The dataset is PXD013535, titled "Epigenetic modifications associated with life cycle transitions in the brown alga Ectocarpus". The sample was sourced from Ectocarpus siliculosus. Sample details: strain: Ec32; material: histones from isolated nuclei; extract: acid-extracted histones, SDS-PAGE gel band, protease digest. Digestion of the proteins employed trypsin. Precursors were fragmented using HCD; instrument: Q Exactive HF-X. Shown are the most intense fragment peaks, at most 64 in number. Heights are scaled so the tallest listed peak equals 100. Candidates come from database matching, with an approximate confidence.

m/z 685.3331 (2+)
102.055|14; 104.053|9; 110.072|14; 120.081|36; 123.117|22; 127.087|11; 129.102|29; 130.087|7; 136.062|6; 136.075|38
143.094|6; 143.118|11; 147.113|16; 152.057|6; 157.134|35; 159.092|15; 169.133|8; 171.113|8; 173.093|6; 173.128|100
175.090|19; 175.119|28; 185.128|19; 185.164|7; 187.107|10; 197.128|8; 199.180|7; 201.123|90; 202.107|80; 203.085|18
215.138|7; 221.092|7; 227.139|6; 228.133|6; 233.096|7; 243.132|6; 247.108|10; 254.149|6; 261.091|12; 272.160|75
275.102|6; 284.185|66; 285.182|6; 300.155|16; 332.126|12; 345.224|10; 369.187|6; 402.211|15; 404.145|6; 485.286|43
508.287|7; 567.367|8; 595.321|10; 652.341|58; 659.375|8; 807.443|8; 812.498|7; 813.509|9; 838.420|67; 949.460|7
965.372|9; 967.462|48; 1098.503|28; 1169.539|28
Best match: SLAMEWGSYGIR, probability 0.99
Molecular formula: C61H92N16O18S | Calculated monoisotopic mass: 1368.6496 Da | Precursor error: +1.5 ppm | Bond coverage: 9 of 11 | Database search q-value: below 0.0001 | Protein's organism: Ectocarpus siliculosus | Measured neutral mass: 1368.652 Da | Residues the ladder does not order: S1-L2, G10-I11
Explained peaks: a2 at 173.128 | b2 at 201.123 | b3 at 272.160 | y7 at 838.420 | y6 at 652.341 | y8 at 967.462 | imm Y at 136.075 | internal LA-CO at 157.134 | y10 at 1169.539 | y9 at 1098.503 | y1 at 175.119 | internal AM-CO at 175.090 | internal LA at 185.128 | internal AM at 203.085 | imm W at 159.092 | imm E at 102.055 | internal ME at 261.091 | internal AME at 332.126 | internal GI-CO at 143.118 | y3 at 345.224 | y5 at 595.321 | imm M at 104.053 | internal GI at 171.113 | internal YG at 221.092 | y4 at 508.287 | internal ME-CO at 233.096 | y8-H2O at 949.460 | b3-H2O at 254.149